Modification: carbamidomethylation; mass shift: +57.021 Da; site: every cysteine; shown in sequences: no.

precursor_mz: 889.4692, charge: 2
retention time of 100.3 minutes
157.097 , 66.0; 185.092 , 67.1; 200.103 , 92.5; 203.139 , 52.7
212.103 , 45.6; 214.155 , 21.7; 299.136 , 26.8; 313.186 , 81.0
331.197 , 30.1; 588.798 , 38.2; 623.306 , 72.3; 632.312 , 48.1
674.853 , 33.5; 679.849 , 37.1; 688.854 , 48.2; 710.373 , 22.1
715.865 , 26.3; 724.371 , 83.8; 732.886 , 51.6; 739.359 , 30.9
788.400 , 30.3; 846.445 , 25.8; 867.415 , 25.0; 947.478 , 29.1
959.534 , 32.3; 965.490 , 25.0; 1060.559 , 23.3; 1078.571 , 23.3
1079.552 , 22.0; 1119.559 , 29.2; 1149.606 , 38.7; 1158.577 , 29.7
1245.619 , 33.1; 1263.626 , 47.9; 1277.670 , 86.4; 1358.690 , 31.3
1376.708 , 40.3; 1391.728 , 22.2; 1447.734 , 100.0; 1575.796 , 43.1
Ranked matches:
1. SPNPSLLHLCGSLAQLA	99%
Mods: only the fixed ones; Elemental formula: C77H128N22O24S; Theoretical neutral mass: 1776.9193 Da; Precursor error: +2.6 ppm; Explained intensity: 73%; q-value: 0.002; Precursor neutral mass: 1776.924 Da; Cleavage: one end was not made by the enzyme; Stretches of unproven order: S1-P2, P4-H8, L16-A17
Matched peaks: y2 +LA (203.139), y3 +Q (331.197), b2 +SP (185.092), b3 +N (299.136), b8 (846.445), b9 +L (959.534), b10 +C (1119.559), b11++ +G (588.798), b12 +S (1263.626), b12++ (632.312), b13 +L (1376.708), b13++ (688.854), b14 +A (1447.734), b14++ (724.371), b15 +Q (1575.796), b15++ (788.400), y3-H2O (313.186), b11-H2O (1158.577), b12-H2O (1245.619), b12-H2O++ (623.306), b13-H2O (1358.690), b13-H2O++ (679.849), b14-NH3++ (715.865), a2 (157.097), int AQ (200.103), int PN (212.103)

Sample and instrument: The protease used was trypsin. Fragmentation by HCD; spectra measured on Orbitrap Exploris 480.